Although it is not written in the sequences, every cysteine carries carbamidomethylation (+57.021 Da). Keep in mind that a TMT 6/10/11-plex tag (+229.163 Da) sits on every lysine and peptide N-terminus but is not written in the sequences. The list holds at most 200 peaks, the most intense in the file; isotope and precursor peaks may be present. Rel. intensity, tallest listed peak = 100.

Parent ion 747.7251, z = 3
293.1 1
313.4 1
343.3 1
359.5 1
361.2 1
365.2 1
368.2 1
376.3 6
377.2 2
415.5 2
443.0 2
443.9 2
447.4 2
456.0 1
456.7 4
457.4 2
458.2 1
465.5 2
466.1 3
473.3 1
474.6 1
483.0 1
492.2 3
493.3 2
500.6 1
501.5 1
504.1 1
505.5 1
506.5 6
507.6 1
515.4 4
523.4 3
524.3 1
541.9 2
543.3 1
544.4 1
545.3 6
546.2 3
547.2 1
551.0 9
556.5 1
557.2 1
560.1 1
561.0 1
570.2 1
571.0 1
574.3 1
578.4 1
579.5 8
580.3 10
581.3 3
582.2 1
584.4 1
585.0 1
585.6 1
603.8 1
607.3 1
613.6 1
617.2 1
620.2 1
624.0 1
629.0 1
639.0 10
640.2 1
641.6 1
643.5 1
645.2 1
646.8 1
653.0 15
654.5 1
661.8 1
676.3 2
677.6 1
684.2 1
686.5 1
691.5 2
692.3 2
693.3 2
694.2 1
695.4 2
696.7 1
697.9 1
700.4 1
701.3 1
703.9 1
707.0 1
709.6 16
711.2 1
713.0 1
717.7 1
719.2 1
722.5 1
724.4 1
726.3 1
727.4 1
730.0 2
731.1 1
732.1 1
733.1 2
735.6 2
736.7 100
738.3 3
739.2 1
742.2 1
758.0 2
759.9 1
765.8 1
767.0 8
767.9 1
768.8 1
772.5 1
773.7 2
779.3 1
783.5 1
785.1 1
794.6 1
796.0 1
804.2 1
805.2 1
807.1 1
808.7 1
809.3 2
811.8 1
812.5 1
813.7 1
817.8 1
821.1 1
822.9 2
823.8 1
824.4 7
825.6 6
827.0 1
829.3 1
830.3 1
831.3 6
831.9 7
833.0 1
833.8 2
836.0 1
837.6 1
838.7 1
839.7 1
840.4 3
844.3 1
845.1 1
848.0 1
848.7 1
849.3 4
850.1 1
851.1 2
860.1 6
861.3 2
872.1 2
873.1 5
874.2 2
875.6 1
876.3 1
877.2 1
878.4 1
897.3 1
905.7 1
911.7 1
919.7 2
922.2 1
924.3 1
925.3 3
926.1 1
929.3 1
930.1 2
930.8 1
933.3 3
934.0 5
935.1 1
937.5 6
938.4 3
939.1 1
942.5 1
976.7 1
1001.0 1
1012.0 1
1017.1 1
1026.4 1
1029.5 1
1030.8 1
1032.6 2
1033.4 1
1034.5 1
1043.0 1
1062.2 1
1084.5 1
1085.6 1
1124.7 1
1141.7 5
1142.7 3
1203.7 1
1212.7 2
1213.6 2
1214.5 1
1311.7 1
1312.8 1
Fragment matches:
  376.3 y1+
  523.4 y2+
  580.3 y3+
  824.4 y5+
  937.5 y6+
  1141.7 y8+
  1212.7 y9+
  545.3 b3+
  515.4 b7++
  551.0 b8++
  579.5 b9++
  653.0 b10++
  709.6 b11++
  860.1 b14++
  691.5 y4-H2O+
  377.2 y1+ 13C
  524.3 y2+ 13C
  546.2 b3+ 13C
  581.3 y3+ 13C
  938.4 y6+ 13C
  1142.7 y8+ 13C
  1213.6 y9+ 13C
Matches:
- EADFHTVAGFLDQ(+0.98)GFK, 0.98
Modifications: deamidation on Q13
Elemental formula: C98[13C]8H155N21[15N]2O30
Monoisotopic mass: 2240.1519 Da
Precursor error: +0.7 ppm
Matched intensity: 27%
Source protein: Serine hydroxymethyltransferase (PAPYR_1430, M4QUY1)
Organism: Paratrimastix pyriformis
Observed mass: 2240.153 Da
Residues the ladder does not order: E1-D3, F4-V7, D12-Q13

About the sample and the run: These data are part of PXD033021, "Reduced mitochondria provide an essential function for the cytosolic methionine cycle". Sample species: Paratrimastix pyriformis. The sample: material: cells; tmt channels: differential centrifugation subcellular fractions (LOPIT). Proteins were subjected to digestion with trypsin. Instrument = Orbitrap Fusion; fragmentation = CID. Fragment masses are of low resolution, good to about 0.5 m/z.